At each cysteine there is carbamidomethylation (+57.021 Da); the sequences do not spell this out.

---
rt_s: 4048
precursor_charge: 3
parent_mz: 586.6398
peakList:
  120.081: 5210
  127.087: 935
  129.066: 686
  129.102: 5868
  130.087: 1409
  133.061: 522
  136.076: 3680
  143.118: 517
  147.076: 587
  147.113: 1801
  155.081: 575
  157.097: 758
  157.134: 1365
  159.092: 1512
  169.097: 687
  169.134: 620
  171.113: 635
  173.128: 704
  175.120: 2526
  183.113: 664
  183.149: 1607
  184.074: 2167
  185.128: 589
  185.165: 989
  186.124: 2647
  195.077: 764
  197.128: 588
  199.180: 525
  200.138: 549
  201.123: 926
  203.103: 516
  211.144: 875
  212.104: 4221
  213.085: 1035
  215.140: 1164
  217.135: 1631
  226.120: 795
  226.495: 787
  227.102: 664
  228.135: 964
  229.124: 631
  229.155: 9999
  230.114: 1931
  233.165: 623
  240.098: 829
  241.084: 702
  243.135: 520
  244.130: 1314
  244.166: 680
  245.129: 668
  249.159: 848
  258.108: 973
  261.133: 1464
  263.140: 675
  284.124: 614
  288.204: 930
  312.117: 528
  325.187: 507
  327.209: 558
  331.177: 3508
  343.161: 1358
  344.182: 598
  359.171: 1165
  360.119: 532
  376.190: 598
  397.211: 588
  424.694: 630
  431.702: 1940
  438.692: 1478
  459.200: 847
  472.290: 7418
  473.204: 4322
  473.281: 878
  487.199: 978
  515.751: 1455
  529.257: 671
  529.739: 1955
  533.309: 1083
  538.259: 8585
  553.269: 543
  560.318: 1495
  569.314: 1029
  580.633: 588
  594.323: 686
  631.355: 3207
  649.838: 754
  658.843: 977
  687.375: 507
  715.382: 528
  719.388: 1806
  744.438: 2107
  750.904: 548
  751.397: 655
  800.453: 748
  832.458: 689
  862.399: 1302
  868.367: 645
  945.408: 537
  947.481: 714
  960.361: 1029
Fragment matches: 175.120 (y1 +R), 288.204 (y2 +L), 473.281 (y4 +QG), 560.318 (y5 +S), 631.355 (y6 +A), 744.438 (y7 +L), 594.323 (y11^2), 658.843 (y12^2 +E), 715.382 (y13^2 +L), 750.904 (y14^2 +A), 258.108 (b2 +QE), 649.838 (y12-18^2), 240.098 (b2-18), 241.084 (b2-17), 312.117 (b3-17), 553.269 (b5-18), 868.367 (b8-18), 230.114 (a2), 580.633 (parent-18^3)
Best hit: QEALEEADKLASQGLR [99%]
Mods: none
Theoretical neutral mass: 1756.8955 Da
Bonds covered: 10 of 15
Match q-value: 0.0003
Neutral mass: 1756.898 Da
Residues whose order the peaks leave open: Q1-E2, E6-K9, Q13-G14

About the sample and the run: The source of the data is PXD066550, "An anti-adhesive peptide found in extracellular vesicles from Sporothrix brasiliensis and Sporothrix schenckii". Organism: Sporothrix sp. Proteins were proteolysed with trypsin. Precursors were fragmented using HCD; instrument: Orbitrap Exploris 480.